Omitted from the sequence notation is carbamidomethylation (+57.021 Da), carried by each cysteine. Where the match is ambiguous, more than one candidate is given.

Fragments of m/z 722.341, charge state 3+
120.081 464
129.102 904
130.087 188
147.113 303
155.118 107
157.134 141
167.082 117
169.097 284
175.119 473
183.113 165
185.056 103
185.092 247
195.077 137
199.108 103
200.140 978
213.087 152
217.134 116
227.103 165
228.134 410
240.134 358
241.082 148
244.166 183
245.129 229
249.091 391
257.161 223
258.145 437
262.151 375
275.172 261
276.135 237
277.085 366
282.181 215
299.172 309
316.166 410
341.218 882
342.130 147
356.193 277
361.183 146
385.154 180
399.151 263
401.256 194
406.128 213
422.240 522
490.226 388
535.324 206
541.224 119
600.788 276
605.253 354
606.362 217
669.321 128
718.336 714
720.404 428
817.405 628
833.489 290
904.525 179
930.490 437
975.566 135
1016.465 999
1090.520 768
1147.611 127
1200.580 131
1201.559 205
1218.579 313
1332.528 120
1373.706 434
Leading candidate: M[Oxidation]EEEEKPEGDAALNALFQK - 0.99
Mods: oxidation on M1 | Cleavages seen: 13 of 18 | Observed mass: 2164.001 Da
Fragment ions:
mz,ion
129.102,y1-H2O
422.240,y3
120.081,Imm-F
258.145,y2-NH3
1373.706,y13
720.404,y6
249.091,a2
277.085,b2
299.172,int ALN
147.113,y1
833.489,y7
399.151,int PEGD
275.172,y2
257.161,y2-H2O
606.362,y5
406.128,b3
535.324,y4
130.087,y1-NH3
904.525,y8
213.087,b2-CH4SO
342.130,b3-CH4SO
975.566,y9
1147.611,y11
1332.528,b12
541.224,int PEGDAA

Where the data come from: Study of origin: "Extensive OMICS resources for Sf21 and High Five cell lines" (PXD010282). The study covers Spodoptera frugiperda and Trichoplusia ni. Sample conditions: strain: Sf21; material: cells; extract: tryptic peptides, high pH reversed-phase prefractionated; method: MaxQuant Andromeda peak list, HCD FTMS. Protease for the digest: trypsin. The software merged each recognised isotope cluster into one peak at charge 1.